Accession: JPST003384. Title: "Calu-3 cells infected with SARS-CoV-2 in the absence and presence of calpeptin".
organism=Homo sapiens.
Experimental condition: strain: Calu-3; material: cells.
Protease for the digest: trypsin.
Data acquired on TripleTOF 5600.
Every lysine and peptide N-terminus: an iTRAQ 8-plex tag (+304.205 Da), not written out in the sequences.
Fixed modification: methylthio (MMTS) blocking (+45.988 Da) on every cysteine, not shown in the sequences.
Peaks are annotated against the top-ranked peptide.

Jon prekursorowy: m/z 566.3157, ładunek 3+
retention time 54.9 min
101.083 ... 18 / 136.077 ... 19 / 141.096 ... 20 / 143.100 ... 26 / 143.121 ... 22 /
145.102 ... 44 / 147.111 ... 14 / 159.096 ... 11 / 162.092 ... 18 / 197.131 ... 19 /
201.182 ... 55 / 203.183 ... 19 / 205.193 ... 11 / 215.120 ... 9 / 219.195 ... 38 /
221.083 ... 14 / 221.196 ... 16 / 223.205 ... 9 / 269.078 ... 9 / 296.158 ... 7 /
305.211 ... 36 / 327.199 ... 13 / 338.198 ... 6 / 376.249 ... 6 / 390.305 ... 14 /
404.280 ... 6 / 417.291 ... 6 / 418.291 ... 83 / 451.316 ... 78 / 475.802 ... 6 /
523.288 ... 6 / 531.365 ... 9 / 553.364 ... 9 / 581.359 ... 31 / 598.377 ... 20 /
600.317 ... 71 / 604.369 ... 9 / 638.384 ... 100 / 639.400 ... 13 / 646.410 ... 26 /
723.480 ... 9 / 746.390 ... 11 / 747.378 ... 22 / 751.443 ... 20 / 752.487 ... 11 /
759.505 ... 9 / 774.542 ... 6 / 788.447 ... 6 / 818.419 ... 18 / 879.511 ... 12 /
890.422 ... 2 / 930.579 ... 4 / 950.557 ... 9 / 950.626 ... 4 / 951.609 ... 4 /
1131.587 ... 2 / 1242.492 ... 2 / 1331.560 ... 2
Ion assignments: 136.08 [immonium Y] | 305.21 [whole tag] | 390.31 [a1] | 418.29 [b1] | 451.32 [y1] | 553.36 [a2] | 581.36 [b2] | 600.32 [y2] | 638.38 [b3] | 747.38 [y3] | 818.42 [y4] | 879.51 [b5] | 950.56 [b6]
Likeliest peptide: LYGIQAFCK
Reliability: confident
Mods: only the fixed ones
Elemental formula: C64[13C]14H125N17[15N]2O18S2
Calculated monoisotopic mass: 1695.9302 Da
Precursor error: -2.9 ppm
Bond coverage: 7 of 8
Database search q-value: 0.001
Protein match: GrpE protein homolog 1, mitochondrial (GRPEL1, Q9HAV7)
Position in protein: 101-109
Precursor neutral mass: 1695.925 Da
Residues the ladder does not order: I4-Q5